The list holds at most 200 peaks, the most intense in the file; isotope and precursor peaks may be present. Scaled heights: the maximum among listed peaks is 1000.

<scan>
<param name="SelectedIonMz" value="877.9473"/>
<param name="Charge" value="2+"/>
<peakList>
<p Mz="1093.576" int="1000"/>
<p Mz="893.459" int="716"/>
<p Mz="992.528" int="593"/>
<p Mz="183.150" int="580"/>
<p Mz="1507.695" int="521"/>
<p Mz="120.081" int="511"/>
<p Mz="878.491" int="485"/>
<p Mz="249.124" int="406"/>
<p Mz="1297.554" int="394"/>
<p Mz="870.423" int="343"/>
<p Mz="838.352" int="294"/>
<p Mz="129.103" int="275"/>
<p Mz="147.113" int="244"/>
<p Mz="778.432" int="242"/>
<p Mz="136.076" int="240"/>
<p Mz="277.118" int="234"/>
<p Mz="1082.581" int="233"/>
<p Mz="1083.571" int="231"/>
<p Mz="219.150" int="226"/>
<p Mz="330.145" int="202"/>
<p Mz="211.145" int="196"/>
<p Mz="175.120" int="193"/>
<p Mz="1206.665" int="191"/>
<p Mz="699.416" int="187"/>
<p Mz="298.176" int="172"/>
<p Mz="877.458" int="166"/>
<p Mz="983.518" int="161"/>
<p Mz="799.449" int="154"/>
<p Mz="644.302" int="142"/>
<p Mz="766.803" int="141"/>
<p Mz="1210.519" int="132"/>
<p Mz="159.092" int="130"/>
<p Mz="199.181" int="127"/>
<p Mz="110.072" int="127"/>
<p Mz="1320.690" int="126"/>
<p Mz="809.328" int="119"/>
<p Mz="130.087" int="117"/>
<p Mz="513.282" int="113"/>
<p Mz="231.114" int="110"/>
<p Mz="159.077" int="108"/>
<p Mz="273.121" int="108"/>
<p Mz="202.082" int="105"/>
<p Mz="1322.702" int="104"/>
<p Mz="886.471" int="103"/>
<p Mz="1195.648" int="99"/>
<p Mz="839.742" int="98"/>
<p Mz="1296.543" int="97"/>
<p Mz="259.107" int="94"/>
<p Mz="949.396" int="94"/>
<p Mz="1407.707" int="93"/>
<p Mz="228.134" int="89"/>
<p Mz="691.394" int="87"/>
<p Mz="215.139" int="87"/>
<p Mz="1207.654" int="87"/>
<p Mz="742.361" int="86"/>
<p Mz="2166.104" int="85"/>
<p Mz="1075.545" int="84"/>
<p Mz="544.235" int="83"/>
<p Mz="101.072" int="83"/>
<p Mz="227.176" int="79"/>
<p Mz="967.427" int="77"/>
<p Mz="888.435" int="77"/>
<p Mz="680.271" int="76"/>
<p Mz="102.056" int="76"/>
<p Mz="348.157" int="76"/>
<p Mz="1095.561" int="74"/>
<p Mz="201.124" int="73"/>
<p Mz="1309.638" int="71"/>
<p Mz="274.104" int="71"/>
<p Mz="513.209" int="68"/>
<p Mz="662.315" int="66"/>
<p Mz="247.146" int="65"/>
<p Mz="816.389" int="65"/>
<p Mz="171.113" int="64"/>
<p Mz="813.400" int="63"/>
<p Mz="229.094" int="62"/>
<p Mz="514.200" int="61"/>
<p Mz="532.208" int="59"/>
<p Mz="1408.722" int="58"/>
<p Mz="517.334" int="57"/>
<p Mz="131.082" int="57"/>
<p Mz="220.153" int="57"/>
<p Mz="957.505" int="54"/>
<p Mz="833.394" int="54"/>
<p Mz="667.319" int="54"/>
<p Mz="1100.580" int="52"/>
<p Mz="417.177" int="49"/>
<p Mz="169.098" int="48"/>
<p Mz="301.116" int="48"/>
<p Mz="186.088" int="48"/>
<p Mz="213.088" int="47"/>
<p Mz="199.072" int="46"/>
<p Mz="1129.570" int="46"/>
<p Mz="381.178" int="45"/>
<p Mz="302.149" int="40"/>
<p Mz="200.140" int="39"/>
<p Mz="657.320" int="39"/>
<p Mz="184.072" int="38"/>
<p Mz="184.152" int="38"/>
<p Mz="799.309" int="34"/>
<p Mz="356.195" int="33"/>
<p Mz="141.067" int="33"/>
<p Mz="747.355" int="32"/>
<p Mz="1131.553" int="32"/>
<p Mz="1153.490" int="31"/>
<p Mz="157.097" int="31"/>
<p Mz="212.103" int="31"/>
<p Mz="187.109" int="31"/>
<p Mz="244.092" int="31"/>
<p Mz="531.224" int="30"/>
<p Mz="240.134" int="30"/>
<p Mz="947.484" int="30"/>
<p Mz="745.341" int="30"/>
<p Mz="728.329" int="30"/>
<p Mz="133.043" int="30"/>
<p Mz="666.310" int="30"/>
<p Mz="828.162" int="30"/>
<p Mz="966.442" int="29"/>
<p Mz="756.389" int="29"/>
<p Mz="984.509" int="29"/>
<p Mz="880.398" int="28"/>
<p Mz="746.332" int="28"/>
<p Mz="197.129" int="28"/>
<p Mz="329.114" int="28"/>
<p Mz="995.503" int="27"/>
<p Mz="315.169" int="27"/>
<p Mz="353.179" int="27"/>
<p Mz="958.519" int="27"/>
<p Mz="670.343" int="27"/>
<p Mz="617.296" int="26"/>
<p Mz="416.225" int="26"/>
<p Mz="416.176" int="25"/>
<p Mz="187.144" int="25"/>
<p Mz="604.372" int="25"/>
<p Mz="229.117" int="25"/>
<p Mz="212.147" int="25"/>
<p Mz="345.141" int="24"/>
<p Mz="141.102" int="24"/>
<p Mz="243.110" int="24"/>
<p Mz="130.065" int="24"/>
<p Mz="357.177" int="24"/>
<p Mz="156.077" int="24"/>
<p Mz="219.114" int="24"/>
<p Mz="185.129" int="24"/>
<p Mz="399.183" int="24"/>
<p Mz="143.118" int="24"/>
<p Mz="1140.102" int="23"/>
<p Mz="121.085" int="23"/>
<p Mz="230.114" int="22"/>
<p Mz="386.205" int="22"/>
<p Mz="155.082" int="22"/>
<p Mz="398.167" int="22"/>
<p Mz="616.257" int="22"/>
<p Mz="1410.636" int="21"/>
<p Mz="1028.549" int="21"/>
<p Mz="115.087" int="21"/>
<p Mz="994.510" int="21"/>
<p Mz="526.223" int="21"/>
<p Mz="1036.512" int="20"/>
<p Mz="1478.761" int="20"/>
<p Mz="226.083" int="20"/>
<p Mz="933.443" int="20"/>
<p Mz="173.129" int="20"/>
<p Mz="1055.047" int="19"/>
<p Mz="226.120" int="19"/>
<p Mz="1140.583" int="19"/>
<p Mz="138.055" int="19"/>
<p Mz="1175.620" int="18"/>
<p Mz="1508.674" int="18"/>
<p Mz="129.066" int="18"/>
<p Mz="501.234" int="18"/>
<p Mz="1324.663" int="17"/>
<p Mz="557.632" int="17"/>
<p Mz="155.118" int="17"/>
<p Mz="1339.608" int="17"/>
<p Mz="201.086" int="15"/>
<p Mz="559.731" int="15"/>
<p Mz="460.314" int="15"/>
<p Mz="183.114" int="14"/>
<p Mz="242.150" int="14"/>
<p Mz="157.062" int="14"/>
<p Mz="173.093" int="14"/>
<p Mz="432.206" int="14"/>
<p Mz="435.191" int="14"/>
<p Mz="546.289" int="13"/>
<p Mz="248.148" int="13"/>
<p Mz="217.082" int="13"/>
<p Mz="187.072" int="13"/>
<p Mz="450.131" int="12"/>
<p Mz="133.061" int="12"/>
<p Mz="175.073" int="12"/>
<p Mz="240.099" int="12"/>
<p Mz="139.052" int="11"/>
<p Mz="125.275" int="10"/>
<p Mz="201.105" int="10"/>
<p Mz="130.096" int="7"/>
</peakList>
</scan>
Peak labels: 102.056: a1, 120.081: immonium F, 121.085: immonium F isotope, 129.103: y1-H2O, 130.087: y1-NH3, 147.113: y1, 249.124: a2, 259.107: b2-H2O, 273.121: internal ASN, 277.118: b2, 315.169: internal SNL, 330.145: b3-H2O, 348.157: b3, 386.205: internal ASNL, 417.177: b4-H2O, 435.191: b4, 460.314: y4, 517.334: y5, 531.224: b5-H2O, 532.208: b5-NH3, 604.372: y6, 644.302: b6-H2O, 662.315: b6, 691.394: y7, 746.332: b7-NH3, 778.432: y8, 893.459: y9, 992.528: y10, 1093.576: y11, 1206.665: y12, 1320.690: y13, 1478.761: y15
Sequence: EFASNLTVDSSSGSLLK
Confidence: 99%
Modified residues: none; Molecular formula: C75H123N19O29; Theoretical neutral mass: 1753.8734 Da; Source protein: Cytoplasmic dynein 2 heavy chain 1 (Tb11.02.0030, Q386R7); Order not shown by the fragments: E1-F2, S14-L16

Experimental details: Source species: Trypanosoma brucei. Sample details: material: cells; time: bloodstream form. Proteins were cut into peptides with trypsin. Instrument = Q Exactive. Fragments with a clear isotope pattern were recalculated as singly charged ions.